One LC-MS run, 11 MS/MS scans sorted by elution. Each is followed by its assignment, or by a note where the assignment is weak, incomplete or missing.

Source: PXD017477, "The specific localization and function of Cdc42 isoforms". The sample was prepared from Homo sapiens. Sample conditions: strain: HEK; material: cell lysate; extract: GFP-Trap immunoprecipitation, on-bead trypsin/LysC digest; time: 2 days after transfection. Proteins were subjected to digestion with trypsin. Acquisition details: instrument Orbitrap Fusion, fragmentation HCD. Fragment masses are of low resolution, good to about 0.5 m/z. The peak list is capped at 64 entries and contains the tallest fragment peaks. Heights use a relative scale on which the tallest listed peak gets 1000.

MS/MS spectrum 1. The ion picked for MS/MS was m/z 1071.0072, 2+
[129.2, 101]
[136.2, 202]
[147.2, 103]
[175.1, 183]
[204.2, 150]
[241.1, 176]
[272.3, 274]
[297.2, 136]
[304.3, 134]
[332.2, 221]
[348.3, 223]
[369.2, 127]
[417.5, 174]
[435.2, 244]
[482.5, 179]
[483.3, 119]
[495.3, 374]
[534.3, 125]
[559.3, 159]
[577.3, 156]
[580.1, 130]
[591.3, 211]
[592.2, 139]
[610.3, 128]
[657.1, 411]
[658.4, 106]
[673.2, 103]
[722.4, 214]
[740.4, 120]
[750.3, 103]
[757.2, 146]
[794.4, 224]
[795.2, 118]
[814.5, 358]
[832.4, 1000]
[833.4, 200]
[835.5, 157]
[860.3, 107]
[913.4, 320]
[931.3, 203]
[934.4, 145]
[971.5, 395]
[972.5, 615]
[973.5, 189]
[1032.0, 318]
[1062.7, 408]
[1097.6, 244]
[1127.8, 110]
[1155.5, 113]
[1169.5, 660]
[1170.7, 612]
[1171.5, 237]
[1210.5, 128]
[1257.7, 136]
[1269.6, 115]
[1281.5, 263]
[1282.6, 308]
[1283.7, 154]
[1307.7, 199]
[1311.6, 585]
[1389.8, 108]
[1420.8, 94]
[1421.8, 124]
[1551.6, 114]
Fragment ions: nothing assigned
Leading candidate: no confident match

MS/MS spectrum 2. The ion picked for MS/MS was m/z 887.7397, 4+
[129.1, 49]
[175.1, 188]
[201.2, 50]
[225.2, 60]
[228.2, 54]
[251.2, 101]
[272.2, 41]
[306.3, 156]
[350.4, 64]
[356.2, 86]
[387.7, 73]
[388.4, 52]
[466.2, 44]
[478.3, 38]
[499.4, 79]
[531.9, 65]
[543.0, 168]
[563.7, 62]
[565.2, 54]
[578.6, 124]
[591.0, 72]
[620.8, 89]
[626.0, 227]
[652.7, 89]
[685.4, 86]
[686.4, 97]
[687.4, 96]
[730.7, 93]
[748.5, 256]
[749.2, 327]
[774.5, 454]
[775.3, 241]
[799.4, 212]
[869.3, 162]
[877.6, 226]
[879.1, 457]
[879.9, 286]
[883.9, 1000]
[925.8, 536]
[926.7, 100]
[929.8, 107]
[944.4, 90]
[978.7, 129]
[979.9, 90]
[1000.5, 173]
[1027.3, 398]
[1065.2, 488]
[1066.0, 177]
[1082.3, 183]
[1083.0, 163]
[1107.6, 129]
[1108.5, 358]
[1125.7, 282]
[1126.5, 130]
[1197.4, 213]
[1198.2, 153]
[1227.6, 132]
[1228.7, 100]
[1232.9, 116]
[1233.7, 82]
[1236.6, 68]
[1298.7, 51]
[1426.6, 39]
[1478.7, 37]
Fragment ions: nothing assigned
Leading candidate: no confident match

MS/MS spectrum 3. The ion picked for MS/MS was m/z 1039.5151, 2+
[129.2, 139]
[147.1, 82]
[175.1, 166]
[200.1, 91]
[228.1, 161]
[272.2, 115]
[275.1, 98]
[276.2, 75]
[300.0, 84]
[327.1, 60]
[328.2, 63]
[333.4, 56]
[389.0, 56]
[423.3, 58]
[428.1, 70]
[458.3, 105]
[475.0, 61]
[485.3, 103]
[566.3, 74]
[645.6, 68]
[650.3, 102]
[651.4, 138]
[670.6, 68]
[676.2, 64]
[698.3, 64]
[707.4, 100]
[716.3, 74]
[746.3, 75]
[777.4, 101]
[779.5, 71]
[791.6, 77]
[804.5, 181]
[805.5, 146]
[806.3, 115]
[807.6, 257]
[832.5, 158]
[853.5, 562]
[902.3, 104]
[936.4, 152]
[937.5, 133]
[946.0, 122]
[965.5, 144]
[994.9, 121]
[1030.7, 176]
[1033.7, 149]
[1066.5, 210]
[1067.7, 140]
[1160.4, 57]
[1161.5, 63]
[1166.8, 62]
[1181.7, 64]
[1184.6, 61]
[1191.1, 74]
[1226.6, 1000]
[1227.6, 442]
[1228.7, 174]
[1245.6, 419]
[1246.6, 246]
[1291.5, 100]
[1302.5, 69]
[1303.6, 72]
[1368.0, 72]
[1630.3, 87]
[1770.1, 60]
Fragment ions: nothing assigned
Leading candidate: no reliable match

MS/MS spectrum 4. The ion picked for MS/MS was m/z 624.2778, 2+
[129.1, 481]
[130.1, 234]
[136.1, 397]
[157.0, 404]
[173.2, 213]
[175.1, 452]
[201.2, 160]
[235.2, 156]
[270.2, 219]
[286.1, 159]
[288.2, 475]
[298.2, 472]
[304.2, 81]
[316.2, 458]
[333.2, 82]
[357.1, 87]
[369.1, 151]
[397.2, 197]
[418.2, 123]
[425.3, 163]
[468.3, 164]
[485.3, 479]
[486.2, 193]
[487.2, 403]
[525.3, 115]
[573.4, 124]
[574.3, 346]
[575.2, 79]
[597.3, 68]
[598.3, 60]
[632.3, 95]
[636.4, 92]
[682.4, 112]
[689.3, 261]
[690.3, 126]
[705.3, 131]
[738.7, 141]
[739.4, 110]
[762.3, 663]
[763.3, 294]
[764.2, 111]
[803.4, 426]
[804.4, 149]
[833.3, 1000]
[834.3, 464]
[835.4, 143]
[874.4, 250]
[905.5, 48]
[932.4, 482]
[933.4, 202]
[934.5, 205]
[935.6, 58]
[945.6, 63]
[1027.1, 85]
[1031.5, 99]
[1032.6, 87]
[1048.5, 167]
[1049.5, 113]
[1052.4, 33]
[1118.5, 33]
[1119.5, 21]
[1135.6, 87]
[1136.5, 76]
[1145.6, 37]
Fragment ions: y9 = 932.4 | y1-18 = 129.1 | a3 = 288.2 | b3-18 = 298.2 | b3 = 316.2 | y9 iso1 = 933.4 | y10 = 1031.5 | y3 = 333.2 | y11 = 1118.5 | y11 iso1 = 1119.5
Leading candidate: ESVGANNENEGK [fair, 70%] / something else [speculative, 30%]

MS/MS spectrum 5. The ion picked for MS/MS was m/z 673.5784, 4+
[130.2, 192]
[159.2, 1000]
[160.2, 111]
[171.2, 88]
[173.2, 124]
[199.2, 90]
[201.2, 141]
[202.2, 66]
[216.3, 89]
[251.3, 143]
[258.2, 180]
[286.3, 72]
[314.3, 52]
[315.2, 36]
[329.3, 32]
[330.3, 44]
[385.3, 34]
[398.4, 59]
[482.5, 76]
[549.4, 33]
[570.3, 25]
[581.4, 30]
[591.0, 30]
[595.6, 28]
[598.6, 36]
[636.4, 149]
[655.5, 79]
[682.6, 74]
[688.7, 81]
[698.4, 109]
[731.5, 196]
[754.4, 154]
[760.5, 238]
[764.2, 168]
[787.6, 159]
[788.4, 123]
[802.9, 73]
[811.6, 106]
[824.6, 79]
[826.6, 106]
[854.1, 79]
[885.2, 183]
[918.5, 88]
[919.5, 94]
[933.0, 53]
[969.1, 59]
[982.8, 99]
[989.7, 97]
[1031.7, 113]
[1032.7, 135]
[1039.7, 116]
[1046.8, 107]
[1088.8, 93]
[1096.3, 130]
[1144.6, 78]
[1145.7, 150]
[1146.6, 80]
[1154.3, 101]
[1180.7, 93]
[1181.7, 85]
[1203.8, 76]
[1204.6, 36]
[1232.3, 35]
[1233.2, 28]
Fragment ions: nothing assigned
Leading candidate: no peptide assigned

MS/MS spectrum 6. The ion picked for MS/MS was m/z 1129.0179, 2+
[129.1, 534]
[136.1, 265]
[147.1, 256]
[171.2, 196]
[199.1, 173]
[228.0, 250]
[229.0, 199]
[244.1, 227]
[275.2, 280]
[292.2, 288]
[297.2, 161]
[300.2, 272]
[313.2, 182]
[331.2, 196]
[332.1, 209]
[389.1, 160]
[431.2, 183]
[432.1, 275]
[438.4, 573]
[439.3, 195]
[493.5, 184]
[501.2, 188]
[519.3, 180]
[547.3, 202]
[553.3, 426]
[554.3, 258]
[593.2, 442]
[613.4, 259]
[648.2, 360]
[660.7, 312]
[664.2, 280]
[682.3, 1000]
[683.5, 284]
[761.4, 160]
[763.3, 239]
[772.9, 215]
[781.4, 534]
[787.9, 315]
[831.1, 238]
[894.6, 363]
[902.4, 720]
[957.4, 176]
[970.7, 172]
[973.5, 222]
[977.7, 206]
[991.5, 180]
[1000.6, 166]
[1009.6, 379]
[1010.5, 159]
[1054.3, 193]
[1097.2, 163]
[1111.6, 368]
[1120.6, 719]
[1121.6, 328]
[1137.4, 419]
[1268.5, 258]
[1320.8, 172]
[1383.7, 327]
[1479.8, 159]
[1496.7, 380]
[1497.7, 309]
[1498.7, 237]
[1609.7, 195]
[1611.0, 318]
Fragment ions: nothing assigned
Leading candidate: unidentified

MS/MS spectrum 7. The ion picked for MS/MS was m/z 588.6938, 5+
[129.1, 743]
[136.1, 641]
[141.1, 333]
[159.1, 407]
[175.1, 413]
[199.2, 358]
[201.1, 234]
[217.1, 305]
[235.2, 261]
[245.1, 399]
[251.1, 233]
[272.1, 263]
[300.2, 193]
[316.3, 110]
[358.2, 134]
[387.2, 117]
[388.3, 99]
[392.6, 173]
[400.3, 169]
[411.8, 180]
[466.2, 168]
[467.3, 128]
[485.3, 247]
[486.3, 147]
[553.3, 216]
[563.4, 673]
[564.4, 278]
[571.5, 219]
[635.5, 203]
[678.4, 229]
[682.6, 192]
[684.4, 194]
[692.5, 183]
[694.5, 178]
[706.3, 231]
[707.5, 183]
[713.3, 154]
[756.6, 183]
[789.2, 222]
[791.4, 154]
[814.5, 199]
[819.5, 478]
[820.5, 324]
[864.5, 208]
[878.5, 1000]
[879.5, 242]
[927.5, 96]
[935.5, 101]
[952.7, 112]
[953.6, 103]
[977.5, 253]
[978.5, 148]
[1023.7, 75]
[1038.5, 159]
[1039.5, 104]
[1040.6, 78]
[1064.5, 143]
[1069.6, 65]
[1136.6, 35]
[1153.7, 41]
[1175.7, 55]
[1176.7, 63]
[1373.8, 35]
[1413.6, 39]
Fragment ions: y4 = 563.4 | imm. Y = 136.1 | y1 = 175.1 | y4 iso1 = 564.4 | y15^3+ = 635.5 | b14^2+ = 814.5 | b12-18^2+ = 692.5 | y6^2+ = 411.8 | y5 = 694.5 | y3 = 466.2 | y8 = 1038.5 | y11^2+ or y17^3+ = 713.3 | y19^3+ = 791.4 | y15^2+ = 952.7 | y8 iso1 = 1039.5 | y7 = 935.5 | y17^2+ = 1069.6 | y9 = 1175.7 | y23^2+ = 1413.6
Leading candidate: LTHSEAYPHFMSILHHCLQMPYKR [good, 90%]

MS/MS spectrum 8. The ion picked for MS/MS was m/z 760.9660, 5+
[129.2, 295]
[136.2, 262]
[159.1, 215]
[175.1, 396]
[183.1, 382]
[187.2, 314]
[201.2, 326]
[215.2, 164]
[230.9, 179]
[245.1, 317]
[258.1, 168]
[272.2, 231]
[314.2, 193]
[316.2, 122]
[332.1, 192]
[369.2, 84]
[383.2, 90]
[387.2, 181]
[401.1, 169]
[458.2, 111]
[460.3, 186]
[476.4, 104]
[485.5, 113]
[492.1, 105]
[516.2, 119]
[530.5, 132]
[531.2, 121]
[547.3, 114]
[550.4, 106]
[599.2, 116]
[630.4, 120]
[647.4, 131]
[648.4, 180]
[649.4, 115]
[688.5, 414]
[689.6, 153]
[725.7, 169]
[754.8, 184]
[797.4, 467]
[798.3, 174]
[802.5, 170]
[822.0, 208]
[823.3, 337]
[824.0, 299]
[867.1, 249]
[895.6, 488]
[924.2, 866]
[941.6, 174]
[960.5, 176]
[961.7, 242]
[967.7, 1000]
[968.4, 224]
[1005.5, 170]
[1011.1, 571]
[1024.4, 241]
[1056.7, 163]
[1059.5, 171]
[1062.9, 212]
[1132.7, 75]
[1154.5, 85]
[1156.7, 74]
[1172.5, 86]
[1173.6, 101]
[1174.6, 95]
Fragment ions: nothing assigned
Leading candidate: not identified

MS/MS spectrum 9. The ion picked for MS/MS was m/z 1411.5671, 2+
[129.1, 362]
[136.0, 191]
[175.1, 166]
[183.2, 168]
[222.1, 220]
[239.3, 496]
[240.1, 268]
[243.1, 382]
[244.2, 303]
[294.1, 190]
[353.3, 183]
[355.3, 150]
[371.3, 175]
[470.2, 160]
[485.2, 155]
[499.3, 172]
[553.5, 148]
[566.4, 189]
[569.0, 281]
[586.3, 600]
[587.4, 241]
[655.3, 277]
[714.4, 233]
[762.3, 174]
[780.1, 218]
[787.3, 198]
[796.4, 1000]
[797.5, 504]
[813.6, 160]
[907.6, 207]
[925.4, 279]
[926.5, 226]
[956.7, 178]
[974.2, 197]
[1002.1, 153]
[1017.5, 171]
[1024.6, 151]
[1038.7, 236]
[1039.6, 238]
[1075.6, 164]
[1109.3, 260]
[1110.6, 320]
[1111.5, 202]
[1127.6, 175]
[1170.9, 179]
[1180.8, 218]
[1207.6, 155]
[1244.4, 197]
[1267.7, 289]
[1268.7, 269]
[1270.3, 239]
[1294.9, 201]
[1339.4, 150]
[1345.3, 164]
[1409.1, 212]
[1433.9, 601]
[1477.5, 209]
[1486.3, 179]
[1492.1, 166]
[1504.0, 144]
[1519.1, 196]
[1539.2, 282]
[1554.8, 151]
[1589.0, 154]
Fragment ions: nothing assigned
Leading candidate: unassigned

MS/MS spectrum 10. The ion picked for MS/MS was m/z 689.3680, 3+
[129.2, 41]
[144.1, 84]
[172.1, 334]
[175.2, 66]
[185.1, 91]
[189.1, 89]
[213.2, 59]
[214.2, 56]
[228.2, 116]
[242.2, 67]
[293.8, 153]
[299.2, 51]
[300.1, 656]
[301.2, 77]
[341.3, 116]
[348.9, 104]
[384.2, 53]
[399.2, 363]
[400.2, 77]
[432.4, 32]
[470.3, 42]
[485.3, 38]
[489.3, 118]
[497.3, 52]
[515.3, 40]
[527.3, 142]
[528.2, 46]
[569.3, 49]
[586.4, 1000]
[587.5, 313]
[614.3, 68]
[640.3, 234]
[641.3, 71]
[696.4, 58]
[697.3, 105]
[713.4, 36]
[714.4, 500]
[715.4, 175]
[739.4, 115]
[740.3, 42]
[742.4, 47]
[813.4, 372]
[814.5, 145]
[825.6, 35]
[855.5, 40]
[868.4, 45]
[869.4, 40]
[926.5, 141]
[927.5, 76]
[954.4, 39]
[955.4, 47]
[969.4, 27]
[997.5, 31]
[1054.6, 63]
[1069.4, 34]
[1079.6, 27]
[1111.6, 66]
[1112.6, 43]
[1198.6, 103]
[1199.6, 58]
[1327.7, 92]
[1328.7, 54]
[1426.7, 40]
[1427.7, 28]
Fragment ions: nothing assigned
Leading candidate: none found

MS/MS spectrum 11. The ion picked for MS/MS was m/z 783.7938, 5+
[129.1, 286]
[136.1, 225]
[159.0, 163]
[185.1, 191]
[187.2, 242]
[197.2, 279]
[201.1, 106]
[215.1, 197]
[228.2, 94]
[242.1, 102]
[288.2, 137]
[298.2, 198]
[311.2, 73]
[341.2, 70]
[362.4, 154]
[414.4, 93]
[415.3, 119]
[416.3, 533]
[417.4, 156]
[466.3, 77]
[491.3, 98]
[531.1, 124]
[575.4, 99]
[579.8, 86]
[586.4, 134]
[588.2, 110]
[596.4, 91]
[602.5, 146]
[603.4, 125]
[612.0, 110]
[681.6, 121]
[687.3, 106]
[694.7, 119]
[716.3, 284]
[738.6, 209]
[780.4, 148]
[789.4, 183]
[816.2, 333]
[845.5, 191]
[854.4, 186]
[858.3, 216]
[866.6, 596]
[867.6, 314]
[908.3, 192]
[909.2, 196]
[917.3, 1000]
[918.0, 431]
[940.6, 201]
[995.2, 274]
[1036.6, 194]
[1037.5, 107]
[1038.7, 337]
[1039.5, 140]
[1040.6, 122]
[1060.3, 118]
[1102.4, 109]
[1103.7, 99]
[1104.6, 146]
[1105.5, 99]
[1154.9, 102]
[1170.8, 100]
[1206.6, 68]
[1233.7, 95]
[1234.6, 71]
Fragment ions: nothing assigned
Leading candidate: not identified